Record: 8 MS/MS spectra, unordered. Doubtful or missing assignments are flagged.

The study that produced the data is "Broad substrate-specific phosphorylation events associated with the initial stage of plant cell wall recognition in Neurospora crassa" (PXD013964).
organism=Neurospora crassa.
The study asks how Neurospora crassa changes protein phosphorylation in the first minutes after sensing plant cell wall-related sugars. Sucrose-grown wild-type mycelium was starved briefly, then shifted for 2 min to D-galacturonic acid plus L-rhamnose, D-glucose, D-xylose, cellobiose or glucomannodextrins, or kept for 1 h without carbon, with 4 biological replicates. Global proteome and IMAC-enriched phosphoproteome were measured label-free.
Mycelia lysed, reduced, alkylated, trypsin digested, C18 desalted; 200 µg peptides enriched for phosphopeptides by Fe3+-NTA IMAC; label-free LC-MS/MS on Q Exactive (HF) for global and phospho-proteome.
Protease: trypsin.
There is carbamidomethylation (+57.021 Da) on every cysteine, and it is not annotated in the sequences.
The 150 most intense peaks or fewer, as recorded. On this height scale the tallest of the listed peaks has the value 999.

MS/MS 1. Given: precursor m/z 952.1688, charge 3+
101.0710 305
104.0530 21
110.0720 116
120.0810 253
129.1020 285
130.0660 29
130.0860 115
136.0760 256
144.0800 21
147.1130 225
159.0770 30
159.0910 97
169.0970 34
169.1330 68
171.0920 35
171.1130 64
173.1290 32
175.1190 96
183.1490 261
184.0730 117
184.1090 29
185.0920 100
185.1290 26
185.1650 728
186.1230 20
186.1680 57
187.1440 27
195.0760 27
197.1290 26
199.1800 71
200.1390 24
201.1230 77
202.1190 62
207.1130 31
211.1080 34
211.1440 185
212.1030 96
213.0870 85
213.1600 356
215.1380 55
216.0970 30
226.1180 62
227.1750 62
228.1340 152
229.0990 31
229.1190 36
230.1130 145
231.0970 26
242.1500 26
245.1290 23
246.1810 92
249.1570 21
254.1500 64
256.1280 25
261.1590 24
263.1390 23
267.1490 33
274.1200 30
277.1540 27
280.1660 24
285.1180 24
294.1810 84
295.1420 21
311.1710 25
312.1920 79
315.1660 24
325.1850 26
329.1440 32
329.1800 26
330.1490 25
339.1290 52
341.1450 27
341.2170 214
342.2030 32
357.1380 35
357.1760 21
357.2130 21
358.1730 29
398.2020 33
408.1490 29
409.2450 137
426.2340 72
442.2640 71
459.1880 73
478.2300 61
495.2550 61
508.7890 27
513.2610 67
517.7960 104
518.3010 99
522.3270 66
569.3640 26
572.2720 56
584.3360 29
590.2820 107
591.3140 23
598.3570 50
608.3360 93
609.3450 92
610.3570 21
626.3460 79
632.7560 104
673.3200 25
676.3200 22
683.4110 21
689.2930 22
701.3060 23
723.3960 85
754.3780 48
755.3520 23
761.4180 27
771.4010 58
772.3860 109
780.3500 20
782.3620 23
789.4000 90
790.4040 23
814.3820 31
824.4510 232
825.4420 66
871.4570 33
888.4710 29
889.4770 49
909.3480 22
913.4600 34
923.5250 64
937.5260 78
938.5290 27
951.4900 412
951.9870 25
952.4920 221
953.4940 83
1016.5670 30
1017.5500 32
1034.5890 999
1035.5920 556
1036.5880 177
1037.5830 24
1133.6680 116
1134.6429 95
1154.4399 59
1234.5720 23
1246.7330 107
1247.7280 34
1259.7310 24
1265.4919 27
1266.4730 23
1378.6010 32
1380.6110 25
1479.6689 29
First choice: IVQTGSSSFDDNKDILVPLTNSLYVK isolated at M+1, 0.90; alternatively IVQTGSSSFDDN[Deamidated]KDILVPLTNSLYVK, 0.05
The 1 Da shift has two readings: isotope or deamidation.
Molecular formula: C127H205N31O43
Theoretical neutral mass: 2852.4808 Da
Fragment matches for the first candidate:
* 101.0710 = imm. Q
* 120.0810 = imm. F
* 129.1020 = y1-H2O
* 130.0860 = y1-NH3
* 136.0760 = imm. Y
* 147.1130 = y1
* 159.0770 = TG internal
* 169.1330 = VP-CO internal
* 173.1290 = SL-CO internal
* 183.1490 = PL-CO internal
* 185.1650 = a2
* 186.1680 = a2 13C
* 187.1440 = LT-CO internal
* 197.1290 = VP internal
* 199.1800 = IL-CO internal
* 200.1390 = VQ-CO internal
* 201.1230 = SL internal
* 202.1190 = QT-CO internal
* 211.1440 = PL internal
* 212.1030 = QT-H2O internal
* 213.1600 = b2
* 215.1380 = LT internal
* 216.0970 = TN internal
* 227.1750 = IL internal
* 228.1340 = VQ internal
* 229.1190 = DI internal
* 230.1130 = QT internal
* 246.1810 = y2
* 249.1570 = LY-CO internal
* 263.1390 = YV internal
* 277.1540 = LY internal
* 294.1810 = PLT-H2O internal
* 311.1710 = VQT-H2O internal
* 312.1920 = PLT internal
* 315.1660 = NSL internal
* 329.1800 = VQT internal
* 341.2170 = b3
* 342.2030 = DIL internal
* 357.2130 = KDI internal
* 358.1730 = DNK internal
* 409.2450 = y3
* 426.2340 = PLTN internal
* 442.2640 = b4
* 478.2300 = NSLY internal
* 508.7890 = y9-H2O²⁺
* 517.7960 = y9²⁺
* 518.3010 = y9²⁺ 13C
* 522.3270 = y4
* 626.3460 = PLTNSL internal
* 723.3960 = y6
* 824.4510 = y7
* 937.5260 = y8
* 938.5290 = y8 13C
* 1016.5670 = y9-H2O
* 1017.5500 = y9-NH3
* 1034.5890 = y9
* 1035.5920 = y9 13C
* 1036.5880 = y9 13C2
* 1037.5830 = y9 13C3
* 1133.6680 = y10
* 1246.7330 = y11
* 1247.7280 = y11 13C

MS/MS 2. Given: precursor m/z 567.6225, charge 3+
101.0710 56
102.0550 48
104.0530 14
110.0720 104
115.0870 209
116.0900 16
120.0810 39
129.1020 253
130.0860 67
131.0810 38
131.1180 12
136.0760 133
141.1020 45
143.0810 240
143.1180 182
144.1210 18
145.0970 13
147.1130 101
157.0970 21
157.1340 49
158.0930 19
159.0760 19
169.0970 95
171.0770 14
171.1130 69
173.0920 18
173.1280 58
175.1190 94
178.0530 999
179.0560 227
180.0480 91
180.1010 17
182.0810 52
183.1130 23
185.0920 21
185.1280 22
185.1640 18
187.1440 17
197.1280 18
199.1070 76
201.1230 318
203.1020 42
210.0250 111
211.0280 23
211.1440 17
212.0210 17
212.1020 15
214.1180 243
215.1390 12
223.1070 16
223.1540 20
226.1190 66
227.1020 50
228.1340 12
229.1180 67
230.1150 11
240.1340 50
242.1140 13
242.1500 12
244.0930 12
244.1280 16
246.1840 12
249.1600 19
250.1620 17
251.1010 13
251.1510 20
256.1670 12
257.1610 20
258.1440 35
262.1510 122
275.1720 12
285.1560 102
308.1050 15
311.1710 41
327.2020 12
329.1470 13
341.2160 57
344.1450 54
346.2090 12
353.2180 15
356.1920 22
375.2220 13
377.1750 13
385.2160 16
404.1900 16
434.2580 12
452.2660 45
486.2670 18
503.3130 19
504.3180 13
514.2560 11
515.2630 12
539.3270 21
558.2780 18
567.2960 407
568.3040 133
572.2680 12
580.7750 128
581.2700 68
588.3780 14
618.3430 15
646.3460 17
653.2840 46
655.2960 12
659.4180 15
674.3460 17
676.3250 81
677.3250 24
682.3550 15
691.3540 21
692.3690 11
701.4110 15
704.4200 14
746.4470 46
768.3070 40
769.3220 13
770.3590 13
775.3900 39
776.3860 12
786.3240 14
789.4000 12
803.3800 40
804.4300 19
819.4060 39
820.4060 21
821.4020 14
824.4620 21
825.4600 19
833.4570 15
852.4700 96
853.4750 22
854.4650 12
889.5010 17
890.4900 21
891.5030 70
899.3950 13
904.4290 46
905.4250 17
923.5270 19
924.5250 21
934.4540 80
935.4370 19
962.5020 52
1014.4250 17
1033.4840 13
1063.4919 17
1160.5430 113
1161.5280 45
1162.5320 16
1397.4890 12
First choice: AAAAAALPESNDDKLDK isolated at M+1, 0.99
Molecular formula: C71H118N20O28
Theoretical neutral mass: 1698.8424 Da
Fragment matches:
* 102.0550 = imm. E
* 115.0870 = a2
* 116.0900 = a2 13C
* 129.1020 = y1-H2O
* 130.0860 = y1-NH3
* 143.0810 = b2
* 147.1130 = y1
* 214.1180 = b3
* 244.1280 = y2-H2O
* 256.1670 = AAL internal
* 257.1610 = a4
* 285.1560 = b4
* 327.2020 = AAAL internal
* 353.2180 = AALP internal
* 356.1920 = b5
* 375.2220 = y3
* 503.3130 = y4
* 504.3180 = y4 13C
* 572.2680 = y10-NH3²⁺
* 580.7750 = y10²⁺
* 618.3430 = y5
* 934.4540 = y8
* 1063.4919 = y9
* 1160.5430 = y10

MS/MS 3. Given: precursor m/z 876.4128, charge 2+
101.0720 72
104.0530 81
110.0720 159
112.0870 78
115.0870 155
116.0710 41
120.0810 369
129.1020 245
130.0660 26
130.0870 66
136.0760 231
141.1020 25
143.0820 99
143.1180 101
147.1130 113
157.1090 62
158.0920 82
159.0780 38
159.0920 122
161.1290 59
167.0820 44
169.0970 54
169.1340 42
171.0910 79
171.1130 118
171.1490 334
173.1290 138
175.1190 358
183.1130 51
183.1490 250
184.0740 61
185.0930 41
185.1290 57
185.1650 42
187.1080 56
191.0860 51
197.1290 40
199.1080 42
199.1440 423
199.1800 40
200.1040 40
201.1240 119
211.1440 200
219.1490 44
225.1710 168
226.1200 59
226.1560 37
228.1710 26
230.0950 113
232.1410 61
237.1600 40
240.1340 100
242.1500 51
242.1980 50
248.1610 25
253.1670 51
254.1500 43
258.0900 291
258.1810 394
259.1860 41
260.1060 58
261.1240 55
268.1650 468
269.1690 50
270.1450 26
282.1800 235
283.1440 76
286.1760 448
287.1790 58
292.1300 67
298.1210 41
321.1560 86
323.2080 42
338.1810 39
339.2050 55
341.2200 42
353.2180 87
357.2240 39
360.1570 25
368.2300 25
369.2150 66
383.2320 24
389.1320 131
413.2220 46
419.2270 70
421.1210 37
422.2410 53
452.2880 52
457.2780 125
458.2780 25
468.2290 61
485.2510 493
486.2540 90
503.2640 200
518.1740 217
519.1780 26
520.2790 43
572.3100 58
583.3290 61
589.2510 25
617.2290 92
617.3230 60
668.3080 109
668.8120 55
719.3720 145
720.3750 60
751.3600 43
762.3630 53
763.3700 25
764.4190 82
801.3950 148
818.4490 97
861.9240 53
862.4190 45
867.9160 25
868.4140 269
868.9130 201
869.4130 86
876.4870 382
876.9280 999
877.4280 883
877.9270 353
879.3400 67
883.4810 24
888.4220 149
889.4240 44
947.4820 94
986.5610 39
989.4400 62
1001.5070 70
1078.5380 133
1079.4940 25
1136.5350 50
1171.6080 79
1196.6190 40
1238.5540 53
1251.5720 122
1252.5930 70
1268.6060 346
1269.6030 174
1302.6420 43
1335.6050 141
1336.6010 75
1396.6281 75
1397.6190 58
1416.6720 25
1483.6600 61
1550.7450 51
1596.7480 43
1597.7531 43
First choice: no peptide assigned

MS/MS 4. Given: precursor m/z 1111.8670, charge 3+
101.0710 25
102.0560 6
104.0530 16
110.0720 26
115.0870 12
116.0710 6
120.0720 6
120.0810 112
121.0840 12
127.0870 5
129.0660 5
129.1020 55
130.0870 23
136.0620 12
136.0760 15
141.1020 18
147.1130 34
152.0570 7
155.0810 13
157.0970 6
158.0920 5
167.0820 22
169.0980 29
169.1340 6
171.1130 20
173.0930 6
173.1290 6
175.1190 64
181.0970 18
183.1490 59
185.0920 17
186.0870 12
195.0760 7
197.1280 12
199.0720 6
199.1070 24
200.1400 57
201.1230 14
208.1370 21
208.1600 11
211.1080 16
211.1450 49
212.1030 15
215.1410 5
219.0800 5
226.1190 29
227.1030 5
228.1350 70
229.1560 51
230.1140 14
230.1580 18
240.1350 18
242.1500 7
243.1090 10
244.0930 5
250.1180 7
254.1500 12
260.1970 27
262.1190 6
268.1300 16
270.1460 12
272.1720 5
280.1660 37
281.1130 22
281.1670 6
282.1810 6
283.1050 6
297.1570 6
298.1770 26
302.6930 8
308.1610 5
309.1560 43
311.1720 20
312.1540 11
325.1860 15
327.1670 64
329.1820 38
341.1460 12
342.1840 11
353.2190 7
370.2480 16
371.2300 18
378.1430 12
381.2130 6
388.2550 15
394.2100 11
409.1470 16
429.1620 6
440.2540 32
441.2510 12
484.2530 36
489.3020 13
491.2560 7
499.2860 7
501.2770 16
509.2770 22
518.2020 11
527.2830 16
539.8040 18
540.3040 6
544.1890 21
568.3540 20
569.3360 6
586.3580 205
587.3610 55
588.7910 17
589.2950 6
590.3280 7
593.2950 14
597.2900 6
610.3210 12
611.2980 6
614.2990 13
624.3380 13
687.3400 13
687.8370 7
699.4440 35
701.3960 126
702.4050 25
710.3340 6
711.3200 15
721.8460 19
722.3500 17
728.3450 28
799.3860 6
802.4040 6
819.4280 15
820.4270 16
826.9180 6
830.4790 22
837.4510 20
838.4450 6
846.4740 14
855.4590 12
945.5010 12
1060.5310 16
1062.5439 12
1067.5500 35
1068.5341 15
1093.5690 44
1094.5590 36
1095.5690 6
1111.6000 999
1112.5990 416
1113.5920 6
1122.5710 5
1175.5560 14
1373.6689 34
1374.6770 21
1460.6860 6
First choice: NITPSLGTAPIMSGQNPLS[Phospho]PTDDDMLPTQLK isolated at M+1, 0.95
Molecular formula: C139H231N36O52PS2
Theoretical neutral mass: 3331.5717 Da
Fragment matches:
* 101.0710 = imm. Q
* 104.0530 = imm. M
* 129.1020 = y1-H2O
* 130.0870 = y1-NH3
* 147.1130 = y1
* 200.1400 = a2
* 211.1080 = b2-NH3
* 212.1030 = GTA-H2O internal
* 228.1350 = b2
* 230.1140 = GTA internal
* 260.1970 = y2
* 270.1460 = TAP internal
* 280.1660 = PSL-H2O internal
* 281.1670 = PSL-H2O internal 13C
* 282.1810 = API internal
* 298.1770 = PSL internal
* 309.1560 = PTQ-H2O internal
* 311.1720 = b3-H2O
* 312.1540 = b3-NH3
* 325.1860 = NPL internal
* 327.1670 = PTQ internal
* 329.1820 = b3
* 342.1840 = PIM internal
* 370.2480 = y3-H2O
* 371.2300 = y3-NH3
* 378.1430 = PLS[Phospho] internal
* 388.2550 = y3
* 429.1620 = PTDD internal
* 440.2540 = LPTQ internal
* 489.3020 = y4
* 527.2830 = PSLGTA internal
* 544.1890 = PTDDD internal
* 568.3540 = y5-H2O
* 569.3360 = y5-NH3
* 586.3580 = y5
* 587.3610 = y5 13C
* 614.2990 = PIMSGQ internal
* 687.3400 = y12²⁺
* 687.8370 = y12²⁺ 13C
* 699.4440 = y6
* 721.8460 = y13-H3PO4²⁺
* 722.3500 = y13-H3PO4²⁺ 13C
* 826.9180 = y15-H3PO4²⁺
* 830.4790 = y7
* 837.4510 = b9-H2O
* 855.4590 = b9
* 945.5010 = y8
* 1060.5310 = y9
* 1175.5560 = y10
* 1373.6689 = y12
* 1374.6770 = y12 13C

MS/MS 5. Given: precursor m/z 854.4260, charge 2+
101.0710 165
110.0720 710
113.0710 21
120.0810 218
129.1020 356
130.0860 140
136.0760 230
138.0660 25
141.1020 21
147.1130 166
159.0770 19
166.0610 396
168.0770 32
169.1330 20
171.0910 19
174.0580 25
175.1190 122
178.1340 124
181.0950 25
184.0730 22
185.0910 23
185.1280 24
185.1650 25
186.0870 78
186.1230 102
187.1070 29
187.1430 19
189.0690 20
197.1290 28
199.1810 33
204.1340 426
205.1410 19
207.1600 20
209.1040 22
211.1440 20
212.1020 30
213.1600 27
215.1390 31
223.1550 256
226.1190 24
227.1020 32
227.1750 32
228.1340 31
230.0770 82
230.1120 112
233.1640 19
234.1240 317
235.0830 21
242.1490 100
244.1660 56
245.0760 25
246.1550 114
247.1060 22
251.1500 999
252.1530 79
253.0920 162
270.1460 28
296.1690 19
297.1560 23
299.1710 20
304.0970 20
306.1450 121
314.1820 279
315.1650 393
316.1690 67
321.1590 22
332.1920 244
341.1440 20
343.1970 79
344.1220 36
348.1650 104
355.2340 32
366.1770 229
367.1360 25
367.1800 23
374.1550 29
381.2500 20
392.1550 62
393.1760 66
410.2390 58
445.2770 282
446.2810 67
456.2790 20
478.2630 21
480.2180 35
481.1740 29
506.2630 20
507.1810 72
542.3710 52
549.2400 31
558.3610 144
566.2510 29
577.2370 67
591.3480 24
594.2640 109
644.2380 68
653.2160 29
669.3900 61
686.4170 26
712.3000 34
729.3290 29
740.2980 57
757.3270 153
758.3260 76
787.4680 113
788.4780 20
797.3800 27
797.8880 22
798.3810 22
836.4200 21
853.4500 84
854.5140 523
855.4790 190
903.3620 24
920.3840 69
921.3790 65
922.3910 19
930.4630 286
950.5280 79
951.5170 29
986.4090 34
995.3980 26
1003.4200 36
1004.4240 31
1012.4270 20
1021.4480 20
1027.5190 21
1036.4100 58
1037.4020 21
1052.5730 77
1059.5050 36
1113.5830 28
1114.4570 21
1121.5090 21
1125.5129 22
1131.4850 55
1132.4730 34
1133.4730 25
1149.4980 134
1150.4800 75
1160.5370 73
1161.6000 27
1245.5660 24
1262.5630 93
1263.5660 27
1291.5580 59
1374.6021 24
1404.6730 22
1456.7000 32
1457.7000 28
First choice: LHDNNYYTQLLQGK isolated at M+1, 0.99
Molecular formula: C76H115N21O24
Theoretical neutral mass: 1705.8424 Da
Fragment matches:
* 101.0710 = imm. Q
* 110.0720 = imm. H
* 129.1020 = y1-H2O
* 130.0860 = y1-NH3
* 136.0760 = imm. Y
* 147.1130 = y1
* 186.0870 = QG internal
* 186.1230 = y2-H2O
* 187.1070 = y2-NH3
* 199.1810 = LL-CO internal
* 204.1340 = y2
* 212.1020 = TQ-H2O internal
* 223.1550 = a2
* 227.1750 = LL internal
* 230.0770 = DN internal
* 230.1120 = TQ internal
* 242.1490 = QL internal
* 251.1500 = b2
* 252.1530 = b2 13C
* 253.0920 = HD internal
* 299.1710 = LQG internal
* 314.1820 = y3-H2O
* 315.1650 = y3-NH3
* 316.1690 = y3-NH3 13C
* 332.1920 = y3
* 343.1970 = TQL internal
* 344.1220 = DNN internal
* 348.1650 = b3-H2O
* 355.2340 = QLL internal
* 366.1770 = b3
* 367.1360 = HDN internal
* 367.1800 = b3 13C
* 392.1550 = NNY internal
* 393.1760 = YTQ internal
* 445.2770 = y4
* 446.2810 = y4 13C
* 456.2790 = TQLL internal
* 480.2180 = b4
* 506.2630 = YTQL internal
* 507.1810 = DNNY internal
* 558.3610 = y5
* 566.2510 = b9-H2O²⁺
* 577.2370 = b5-NH3
* 594.2640 = b5
* 669.3900 = y6-NH3
* 686.4170 = y6
* 729.3290 = a6
* 740.2980 = b6-NH3
* 757.3270 = b6
* 758.3260 = b6 13C
* 787.4680 = y7
* 788.4780 = y7 13C
* 797.3800 = y13²⁺
* 797.8880 = y13²⁺ 13C
* 903.3620 = b7-NH3
* 920.3840 = b7
* 921.3790 = b7 13C
* 950.5280 = y8
* 1003.4200 = b8-H2O
* 1004.4240 = b8-H2O 13C
* 1021.4480 = b8
* 1113.5830 = y9
* 1131.4850 = b9-H2O
* 1132.4730 = b9-NH3
* 1133.4730 = b9-NH3 13C
* 1149.4980 = b9
* 1245.5660 = b10-NH3
* 1262.5630 = b10
* 1263.5660 = b10 13C
* 1456.7000 = y12
* 1457.7000 = y12 13C

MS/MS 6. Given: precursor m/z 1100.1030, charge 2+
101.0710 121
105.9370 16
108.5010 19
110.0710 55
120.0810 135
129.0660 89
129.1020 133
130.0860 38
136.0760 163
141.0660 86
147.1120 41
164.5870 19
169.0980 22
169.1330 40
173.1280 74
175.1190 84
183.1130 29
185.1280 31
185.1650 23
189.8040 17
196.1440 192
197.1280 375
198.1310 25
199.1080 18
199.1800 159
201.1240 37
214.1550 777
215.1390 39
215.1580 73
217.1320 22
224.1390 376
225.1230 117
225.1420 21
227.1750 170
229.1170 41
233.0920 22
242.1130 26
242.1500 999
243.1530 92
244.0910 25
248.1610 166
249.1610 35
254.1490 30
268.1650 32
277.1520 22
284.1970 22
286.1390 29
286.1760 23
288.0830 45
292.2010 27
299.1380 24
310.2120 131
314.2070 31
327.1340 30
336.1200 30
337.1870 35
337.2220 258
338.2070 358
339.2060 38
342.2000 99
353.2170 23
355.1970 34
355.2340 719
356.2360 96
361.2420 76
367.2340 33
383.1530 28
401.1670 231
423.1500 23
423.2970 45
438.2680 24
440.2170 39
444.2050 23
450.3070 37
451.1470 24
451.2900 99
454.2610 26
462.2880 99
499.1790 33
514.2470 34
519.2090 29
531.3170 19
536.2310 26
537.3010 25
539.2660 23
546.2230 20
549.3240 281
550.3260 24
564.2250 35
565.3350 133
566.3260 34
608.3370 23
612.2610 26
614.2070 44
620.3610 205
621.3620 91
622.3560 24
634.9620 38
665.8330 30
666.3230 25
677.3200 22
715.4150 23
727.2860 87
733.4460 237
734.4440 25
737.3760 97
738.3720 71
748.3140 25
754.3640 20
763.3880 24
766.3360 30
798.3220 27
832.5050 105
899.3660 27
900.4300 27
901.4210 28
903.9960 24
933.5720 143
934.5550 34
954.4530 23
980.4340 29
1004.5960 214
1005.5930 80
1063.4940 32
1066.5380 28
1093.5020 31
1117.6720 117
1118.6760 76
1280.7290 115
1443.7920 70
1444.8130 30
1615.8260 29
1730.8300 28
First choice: QLILDGDYYLATVLASTLTK isolated at M+1, 0.99
Molecular formula: C101H164N22O32
Theoretical neutral mass: 2197.1882 Da
Fragment matches:
* 101.0710 = a1
* 129.1020 = y1-H2O
* 130.0860 = y1-NH3
* 136.0760 = imm. Y
* 147.1120 = y1
* 173.1280 = TV-CO internal
* 183.1130 = TV-H2O internal
* 185.1280 = LA internal
* 197.1280 = TL-H2O internal
* 198.1310 = TL-H2O internal 13C
* 199.1800 = LI-CO internal
* 201.1240 = TV internal
* 214.1550 = a2
* 215.1390 = TL internal
* 215.1580 = a2 13C
* 224.1390 = b2-H2O
* 225.1230 = b2-NH3
* 225.1420 = b2-H2O 13C
* 227.1750 = LI internal
* 229.1170 = LD internal
* 242.1500 = b2
* 243.1530 = b2 13C
* 248.1610 = y2
* 249.1610 = YL-CO internal
* 268.1650 = LAT-H2O internal
* 277.1520 = YL internal
* 284.1970 = VLA internal
* 286.1390 = LDG internal
* 286.1760 = LAT internal
* 288.0830 = DGD internal
* 299.1380 = YY-CO internal
* 314.2070 = TVL internal
* 327.1340 = YY internal
* 336.1200 = GDY internal
* 337.2220 = b3-H2O
* 338.2070 = b3-NH3
* 342.2000 = ILD internal
* 355.2340 = b3
* 356.2360 = b3 13C
* 361.2420 = y3
* 401.1670 = LDGD internal
* 440.2170 = YYL internal
* 450.3070 = b4-H2O
* 451.1470 = DGDY internal
* 451.2900 = b4-NH3
* 462.2880 = y4
* 499.1790 = GDYY internal
* 531.3170 = y5-H2O
* 549.3240 = y5
* 550.3260 = y5 13C
* 565.3350 = b5-H2O
* 566.3260 = b5-NH3
* 620.3610 = y6
* 621.3620 = y6 13C
* 622.3560 = b6-H2O
* 733.4460 = y7
* 734.4440 = y7 13C
* 737.3760 = b7-H2O
* 832.5050 = y8
* 900.4300 = b8-H2O
* 901.4210 = b8-NH3
* 933.5720 = y9
* 1004.5960 = y10
* 1005.5930 = y10 13C
* 1063.4940 = b9-H2O
* 1117.6720 = y11
* 1118.6760 = y11 13C
* 1280.7290 = y12
* 1443.7920 = y13
* 1615.8260 = y15

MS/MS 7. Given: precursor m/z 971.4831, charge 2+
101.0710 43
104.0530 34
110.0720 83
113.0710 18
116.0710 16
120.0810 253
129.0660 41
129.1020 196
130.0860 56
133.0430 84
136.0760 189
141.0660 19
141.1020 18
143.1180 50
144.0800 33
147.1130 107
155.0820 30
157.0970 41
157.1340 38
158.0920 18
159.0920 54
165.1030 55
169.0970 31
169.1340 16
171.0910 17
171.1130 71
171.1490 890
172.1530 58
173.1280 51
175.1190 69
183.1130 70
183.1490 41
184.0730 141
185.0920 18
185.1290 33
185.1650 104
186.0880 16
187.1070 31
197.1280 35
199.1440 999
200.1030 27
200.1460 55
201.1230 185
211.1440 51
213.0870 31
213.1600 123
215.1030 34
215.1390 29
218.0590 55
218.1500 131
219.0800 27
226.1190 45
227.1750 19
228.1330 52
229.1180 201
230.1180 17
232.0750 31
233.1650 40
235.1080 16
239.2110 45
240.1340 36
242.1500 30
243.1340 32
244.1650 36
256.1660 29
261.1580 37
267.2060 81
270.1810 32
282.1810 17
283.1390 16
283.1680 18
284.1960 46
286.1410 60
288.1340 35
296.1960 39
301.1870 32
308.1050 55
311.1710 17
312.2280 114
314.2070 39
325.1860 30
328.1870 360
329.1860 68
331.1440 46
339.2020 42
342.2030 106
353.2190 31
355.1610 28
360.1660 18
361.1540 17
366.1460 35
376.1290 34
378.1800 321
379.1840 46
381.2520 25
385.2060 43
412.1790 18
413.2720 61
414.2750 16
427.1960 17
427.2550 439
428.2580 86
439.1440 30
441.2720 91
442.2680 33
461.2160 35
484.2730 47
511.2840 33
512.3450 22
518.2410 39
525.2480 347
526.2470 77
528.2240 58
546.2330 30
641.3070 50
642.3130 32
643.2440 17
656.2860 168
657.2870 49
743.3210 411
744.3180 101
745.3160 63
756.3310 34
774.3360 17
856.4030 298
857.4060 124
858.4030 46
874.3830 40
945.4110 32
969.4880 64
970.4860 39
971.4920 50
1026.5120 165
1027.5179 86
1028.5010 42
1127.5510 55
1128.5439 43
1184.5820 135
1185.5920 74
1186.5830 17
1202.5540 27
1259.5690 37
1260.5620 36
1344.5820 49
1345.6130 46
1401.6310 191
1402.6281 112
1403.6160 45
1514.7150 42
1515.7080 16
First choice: VVLDIGCGTGILSMFCAK isolated at M+1, 0.99
Molecular formula: C84H141N21O25S3
Theoretical neutral mass: 1939.9570 Da
Fragment matches:
* 104.0530 = imm. M
* 120.0810 = imm. F
* 129.1020 = y1-H2O
* 130.0860 = y1-NH3
* 133.0430 = imm. C(cam)
* 143.1180 = IG-CO internal
* 147.1130 = y1
* 171.1130 = IG internal
* 171.1490 = a2
* 172.1530 = a2 13C
* 185.1650 = VL-CO internal
* 199.1440 = b2
* 200.1460 = b2 13C
* 201.1230 = y2-NH3
* 213.1600 = VL internal
* 218.0590 = GC internal
* 218.1500 = y2
* 219.0800 = SM internal
* 227.1750 = IL internal
* 229.1180 = LD internal
* 232.0750 = CA internal
* 284.1960 = GIL internal
* 286.1410 = DIG internal
* 296.1960 = ILS-H2O internal
* 308.1050 = FC internal
* 312.2280 = b3
* 314.2070 = ILS internal
* 328.1870 = VLD internal
* 331.1440 = IGC internal
* 342.2030 = LDI internal
* 361.1540 = y3-NH3
* 366.1460 = SMF internal
* 376.1290 = GCGT internal
* 378.1800 = y3
* 379.1840 = y3 13C
* 427.2550 = b4
* 428.2580 = b4 13C
* 439.1440 = MFC internal
* 441.2720 = VLDI internal
* 525.2480 = y4
* 526.2470 = y4 13C
* 656.2860 = y5
* 657.2870 = y5 13C
* 743.3210 = y6
* 744.3180 = y6 13C
* 745.3160 = y6 13C2
* 856.4030 = y7
* 857.4060 = y7 13C
* 858.4030 = y7 13C2
* 969.4880 = y8
* 970.4860 = y8 13C
* 1026.5120 = y9
* 1027.5179 = y9 13C
* 1127.5510 = y10
* 1184.5820 = y11
* 1185.5920 = y11 13C
* 1401.6310 = y13
* 1402.6281 = y13 13C
* 1514.7150 = y14
* 1515.7080 = y14 13C

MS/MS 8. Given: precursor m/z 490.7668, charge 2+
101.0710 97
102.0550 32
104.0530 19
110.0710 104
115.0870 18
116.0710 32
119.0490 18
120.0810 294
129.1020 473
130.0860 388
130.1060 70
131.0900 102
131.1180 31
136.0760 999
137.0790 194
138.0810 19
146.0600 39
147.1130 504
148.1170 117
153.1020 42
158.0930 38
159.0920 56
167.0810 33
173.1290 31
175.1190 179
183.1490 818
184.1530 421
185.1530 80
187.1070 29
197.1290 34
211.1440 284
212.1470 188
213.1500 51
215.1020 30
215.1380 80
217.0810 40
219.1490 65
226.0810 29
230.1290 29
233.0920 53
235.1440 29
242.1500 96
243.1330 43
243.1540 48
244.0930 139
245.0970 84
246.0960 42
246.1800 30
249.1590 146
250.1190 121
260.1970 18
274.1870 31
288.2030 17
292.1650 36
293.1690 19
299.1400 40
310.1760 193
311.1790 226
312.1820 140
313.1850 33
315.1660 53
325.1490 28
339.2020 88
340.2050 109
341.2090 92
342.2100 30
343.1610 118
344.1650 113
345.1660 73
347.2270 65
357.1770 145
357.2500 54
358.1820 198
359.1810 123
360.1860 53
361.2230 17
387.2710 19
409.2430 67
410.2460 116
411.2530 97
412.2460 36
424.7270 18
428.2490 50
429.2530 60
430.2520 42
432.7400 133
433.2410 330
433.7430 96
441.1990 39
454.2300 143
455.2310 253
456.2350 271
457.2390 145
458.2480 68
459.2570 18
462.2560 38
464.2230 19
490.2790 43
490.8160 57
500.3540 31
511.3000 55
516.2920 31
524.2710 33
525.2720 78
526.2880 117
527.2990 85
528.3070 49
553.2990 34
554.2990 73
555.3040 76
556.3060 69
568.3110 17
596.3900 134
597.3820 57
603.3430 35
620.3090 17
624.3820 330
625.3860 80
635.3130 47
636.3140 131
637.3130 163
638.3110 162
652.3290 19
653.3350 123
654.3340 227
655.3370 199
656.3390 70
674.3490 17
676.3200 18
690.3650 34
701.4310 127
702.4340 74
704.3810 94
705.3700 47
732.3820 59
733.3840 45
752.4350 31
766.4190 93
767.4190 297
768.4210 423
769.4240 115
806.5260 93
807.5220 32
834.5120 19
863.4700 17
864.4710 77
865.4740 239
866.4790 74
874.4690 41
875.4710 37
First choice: no reliable match